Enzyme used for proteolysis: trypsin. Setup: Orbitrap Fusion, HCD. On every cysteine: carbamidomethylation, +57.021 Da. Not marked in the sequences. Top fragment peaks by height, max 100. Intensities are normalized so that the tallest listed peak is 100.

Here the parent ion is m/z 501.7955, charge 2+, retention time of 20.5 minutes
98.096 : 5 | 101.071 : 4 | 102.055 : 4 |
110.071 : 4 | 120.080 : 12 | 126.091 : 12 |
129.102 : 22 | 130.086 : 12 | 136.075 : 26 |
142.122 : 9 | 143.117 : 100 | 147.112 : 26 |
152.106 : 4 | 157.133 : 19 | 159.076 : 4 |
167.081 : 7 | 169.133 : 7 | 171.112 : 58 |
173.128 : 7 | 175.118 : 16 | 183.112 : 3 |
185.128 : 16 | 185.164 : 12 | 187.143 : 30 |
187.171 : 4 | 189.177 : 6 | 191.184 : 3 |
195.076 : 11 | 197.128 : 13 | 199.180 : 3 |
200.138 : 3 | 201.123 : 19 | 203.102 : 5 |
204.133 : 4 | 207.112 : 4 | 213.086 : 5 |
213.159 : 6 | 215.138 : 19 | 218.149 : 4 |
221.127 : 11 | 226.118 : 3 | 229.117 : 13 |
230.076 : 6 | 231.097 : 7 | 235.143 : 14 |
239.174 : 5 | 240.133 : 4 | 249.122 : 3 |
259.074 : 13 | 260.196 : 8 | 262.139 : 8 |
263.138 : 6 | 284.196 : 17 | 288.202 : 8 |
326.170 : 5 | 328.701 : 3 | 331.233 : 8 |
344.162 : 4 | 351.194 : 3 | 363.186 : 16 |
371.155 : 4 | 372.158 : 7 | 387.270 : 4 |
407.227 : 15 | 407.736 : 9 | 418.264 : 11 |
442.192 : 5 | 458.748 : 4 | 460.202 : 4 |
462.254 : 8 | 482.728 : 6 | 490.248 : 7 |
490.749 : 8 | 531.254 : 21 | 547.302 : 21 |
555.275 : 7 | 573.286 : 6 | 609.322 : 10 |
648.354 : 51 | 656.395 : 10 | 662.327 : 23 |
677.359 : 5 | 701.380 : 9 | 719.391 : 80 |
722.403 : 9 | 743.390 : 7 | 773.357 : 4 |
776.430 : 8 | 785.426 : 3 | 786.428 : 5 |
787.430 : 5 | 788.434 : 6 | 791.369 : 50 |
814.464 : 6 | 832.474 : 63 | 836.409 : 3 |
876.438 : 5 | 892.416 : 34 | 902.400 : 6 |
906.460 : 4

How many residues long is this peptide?
It has 10 residues.

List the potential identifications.
AVIATESALK
Match confidence: near certain, 99%
Alternatives: -

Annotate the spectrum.
immonium E: 102.055
y1-H2O: 129.102
y1-NH3: 130.086
a2: 143.117
y1: 147.112
b2: 171.112
y2: 260.196
b3: 284.196
y3: 331.233
y7-H2O++: 351.194
y8-H2O++: 407.736
y4: 418.264
y5: 547.302
y6: 648.354
y7-H2O: 701.380
y7: 719.391
b8: 743.390
y8-H2O: 814.464
y8: 832.474

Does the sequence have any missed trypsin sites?
There are none.

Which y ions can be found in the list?
y1, y2, y3, y4, y5, y6, y7 and y8.